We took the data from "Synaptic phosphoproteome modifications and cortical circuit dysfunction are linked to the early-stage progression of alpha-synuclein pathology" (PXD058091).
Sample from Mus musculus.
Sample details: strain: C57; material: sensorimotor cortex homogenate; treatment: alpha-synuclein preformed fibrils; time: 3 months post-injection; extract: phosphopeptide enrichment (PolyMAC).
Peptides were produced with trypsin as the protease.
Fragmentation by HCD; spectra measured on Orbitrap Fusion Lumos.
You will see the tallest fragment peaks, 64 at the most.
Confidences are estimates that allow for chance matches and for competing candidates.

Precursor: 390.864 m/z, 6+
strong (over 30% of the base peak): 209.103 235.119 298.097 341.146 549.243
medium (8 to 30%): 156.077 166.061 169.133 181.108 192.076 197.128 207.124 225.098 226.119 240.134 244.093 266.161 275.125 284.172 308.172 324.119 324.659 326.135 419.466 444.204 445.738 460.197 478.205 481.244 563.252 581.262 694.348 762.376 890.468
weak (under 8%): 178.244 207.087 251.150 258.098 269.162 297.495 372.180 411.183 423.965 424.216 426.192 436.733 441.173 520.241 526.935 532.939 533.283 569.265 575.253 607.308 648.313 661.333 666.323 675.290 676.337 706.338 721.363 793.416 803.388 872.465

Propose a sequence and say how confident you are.
VAHPQDPHHSSEKPVIHC(+57.02)HK (0.99)

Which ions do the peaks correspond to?
341.146 -> internal PQD | 581.262 -> y4 | 444.204 -> y3 | 445.738 -> y7(2+) | 694.348 -> y5 | 890.468 -> y7 | 308.172 -> b3 | 284.172 -> y2 | 266.161 -> y2-H2O | 478.205 -> internal HPQD | 324.659 -> b6(2+) | 563.252 -> y4-H2O | 372.180 -> internal PHH | 426.192 -> y3-H2O | 793.416 -> y6 | 661.333 -> y11(2+) | 411.183 -> internal IHC(+57.02) | 675.290 -> internal PHHSSE | 721.363 -> y12-NH3(2+) | 607.308 -> internal PVIHC(+57.02) | 648.313 -> b6 | 533.283 -> b5 | 441.173 -> internal HSSE | 297.495 -> y7(3+)